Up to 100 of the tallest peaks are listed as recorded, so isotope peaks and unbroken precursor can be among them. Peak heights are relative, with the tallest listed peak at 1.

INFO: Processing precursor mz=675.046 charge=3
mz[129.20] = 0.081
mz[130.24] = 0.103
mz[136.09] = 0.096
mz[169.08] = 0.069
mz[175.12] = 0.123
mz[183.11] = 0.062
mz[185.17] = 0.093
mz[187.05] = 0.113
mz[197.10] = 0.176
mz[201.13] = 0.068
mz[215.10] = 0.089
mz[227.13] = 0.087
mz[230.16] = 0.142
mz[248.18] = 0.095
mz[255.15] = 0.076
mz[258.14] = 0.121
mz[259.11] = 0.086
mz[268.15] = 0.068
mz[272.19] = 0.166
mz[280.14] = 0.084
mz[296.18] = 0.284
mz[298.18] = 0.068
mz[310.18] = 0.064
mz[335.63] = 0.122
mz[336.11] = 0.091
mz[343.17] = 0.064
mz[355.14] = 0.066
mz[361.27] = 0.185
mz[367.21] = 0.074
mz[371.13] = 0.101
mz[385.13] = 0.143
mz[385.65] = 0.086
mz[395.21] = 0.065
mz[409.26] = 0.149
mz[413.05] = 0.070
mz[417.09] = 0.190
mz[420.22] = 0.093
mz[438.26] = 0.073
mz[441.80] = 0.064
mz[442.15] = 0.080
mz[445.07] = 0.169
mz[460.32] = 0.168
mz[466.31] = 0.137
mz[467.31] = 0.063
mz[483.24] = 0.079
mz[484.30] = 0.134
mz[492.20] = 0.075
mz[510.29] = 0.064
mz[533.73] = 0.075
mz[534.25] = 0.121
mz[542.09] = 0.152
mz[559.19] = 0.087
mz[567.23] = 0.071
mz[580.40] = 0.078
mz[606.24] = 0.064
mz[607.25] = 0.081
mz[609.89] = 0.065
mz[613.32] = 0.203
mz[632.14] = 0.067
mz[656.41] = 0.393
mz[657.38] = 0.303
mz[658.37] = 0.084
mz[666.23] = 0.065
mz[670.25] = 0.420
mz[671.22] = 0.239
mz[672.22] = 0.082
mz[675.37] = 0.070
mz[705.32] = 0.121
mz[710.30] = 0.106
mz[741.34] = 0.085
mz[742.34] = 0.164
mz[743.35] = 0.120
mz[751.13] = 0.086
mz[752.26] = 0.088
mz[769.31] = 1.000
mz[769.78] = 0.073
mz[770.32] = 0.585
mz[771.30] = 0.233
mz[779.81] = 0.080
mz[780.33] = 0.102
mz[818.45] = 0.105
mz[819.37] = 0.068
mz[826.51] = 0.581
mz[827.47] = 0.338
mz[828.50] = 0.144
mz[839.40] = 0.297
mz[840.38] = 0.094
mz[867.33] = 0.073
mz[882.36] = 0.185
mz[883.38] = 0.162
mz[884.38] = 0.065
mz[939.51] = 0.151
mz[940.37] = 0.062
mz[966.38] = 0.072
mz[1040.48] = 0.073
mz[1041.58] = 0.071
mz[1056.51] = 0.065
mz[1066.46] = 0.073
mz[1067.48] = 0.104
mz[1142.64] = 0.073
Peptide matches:
  HQM(ox)EQVITTLGLPVVLTK | firm, 98%
Chemical formula: C90H155N23O27S | Matched intensity: 38% | Bond coverage: 12 of 17 | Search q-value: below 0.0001 | Precursor neutral mass: 2022.116 Da | Order taken from the database: H1-M3, T9-L10, G11-L12, T17-K18
Ions assigned: y2-H2O at 230.16, y2 at 248.18, y5 2+ at 280.14, b5 2+ at 335.63, y3-H2O at 343.17, y3 at 361.27, a3 or b6 2+ at 385.13, b3-H2O at 395.21, b3 at 413.05, b7 2+ at 441.80, y4 at 460.32, b8 2+ at 492.20, b9-H2O 2+ at 533.73, b4 at 542.09, y6 at 656.41, b5 at 670.25, b5 iso1 at 671.22, a6 or y14 2+ at 741.34, b6-NH3 at 752.26, b6 at 769.31, y8 at 826.51, y8 iso1 at 827.47, b7 at 882.36, y9 or b17 2+ at 939.51, b8-NH3 at 966.38, b9-H2O at 1066.46

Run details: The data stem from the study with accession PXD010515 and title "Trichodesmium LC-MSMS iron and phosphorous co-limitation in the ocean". The analysed material came from Trichodesmium erythraeum IMS101. Trichodesmium erythraeum IMS101 was grown under replete, iron-limited, phosphorus-limited and Fe/P co-limited conditions. Cell lines had been selected under 380 or 750 ppm CO2 for about 7 years. The study compares label-free proteomes across nutrient and CO2 treatments with three biological replicates each. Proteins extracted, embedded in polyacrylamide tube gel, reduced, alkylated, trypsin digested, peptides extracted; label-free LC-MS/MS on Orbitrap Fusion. Conditions of this sample: strain: IMS101. Enzymatic digestion was performed using trypsin. MS/MS acquired on Orbitrap Fusion. The fragment scans are low resolution (about ±0.5 m/z).